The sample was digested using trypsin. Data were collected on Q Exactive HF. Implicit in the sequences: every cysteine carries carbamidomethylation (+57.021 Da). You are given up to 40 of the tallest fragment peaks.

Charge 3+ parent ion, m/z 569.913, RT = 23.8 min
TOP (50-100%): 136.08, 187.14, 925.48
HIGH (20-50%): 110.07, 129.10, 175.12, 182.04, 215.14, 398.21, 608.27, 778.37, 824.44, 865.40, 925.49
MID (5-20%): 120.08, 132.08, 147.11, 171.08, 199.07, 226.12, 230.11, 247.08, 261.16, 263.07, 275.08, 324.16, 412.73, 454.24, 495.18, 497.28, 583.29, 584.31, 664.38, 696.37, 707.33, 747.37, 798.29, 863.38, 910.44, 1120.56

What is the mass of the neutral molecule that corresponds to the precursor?
From (m/z − 1.00728) × 3 we get 1706.717 Da.

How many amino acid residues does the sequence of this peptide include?
13 residues.

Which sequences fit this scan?
DM[+15.9949]YDKEYYSVHNK - confident, 99%

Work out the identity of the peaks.
immonium Y	136.08
immonium H	110.07
y1-H2O	129.10
y3	398.21
y5	584.31
y2	261.16
y1	147.11
y6	747.37
y4	497.28
b2	263.07
b2-CH4SO	199.07
b6	798.29
internal-SVH	324.16
y7	910.44

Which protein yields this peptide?
Hepatocyte growth factor receptor (MET, P08581), residues 1228 to 1240.

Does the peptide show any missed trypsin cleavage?
1 found, after K5.

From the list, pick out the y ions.
y1, y2, y3, y4, y5, y6 and y7.